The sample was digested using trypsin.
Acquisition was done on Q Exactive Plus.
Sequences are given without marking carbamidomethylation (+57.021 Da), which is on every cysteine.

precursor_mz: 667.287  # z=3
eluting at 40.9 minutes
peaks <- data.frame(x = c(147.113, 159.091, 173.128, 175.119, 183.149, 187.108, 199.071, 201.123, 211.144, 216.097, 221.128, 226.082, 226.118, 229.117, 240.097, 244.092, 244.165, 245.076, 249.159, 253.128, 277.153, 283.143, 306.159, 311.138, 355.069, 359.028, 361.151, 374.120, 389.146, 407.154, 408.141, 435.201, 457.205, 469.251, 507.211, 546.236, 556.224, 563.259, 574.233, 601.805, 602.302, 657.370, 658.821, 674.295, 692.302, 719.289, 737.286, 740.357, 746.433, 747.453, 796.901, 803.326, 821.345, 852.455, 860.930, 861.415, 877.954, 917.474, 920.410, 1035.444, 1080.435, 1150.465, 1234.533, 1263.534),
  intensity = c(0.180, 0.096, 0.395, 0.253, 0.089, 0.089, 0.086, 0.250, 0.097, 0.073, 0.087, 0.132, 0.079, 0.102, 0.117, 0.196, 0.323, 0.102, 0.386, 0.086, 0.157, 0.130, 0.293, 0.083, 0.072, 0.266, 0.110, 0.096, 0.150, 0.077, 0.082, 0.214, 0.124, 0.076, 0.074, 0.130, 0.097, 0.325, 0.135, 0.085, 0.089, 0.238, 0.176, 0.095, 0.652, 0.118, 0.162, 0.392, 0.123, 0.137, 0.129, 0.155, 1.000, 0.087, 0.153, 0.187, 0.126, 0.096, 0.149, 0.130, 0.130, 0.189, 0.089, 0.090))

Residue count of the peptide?
16 amino acid residues.

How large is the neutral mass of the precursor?
That works out to 1998.839 Da: (m/z − 1.00728) × 3.

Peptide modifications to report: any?
No, there is none to report.

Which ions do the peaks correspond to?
[(173.128, "a2"), (175.119, "y1"), (201.123, "b2"), (229.117, "int(LD)"), (245.076, "int(ED)"), (249.159, "int(YL-CO)"), (277.153, "int(YL)"), (306.159, "y2"), (374.120, "int(EDE)"), (389.146, "int(QEM)"), (408.141, "int(DEY)"), (435.201, "y3"), (507.211, "int(YLDD)"), (546.236, "y4-NH3"), (556.224, "b5-H2O"), (563.259, "y4"), (574.233, "b5"), (674.295, "y5-H2O"), (692.302, "y5"), (719.289, "b6-H2O"), (803.326, "y6-H2O"), (821.345, "y6"), (920.410, "y7"), (1035.444, "y8"), (1080.435, "b9"), (1150.465, "y9")]

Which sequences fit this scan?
{"SLEDEYLDDVEEQEMR": "99%"}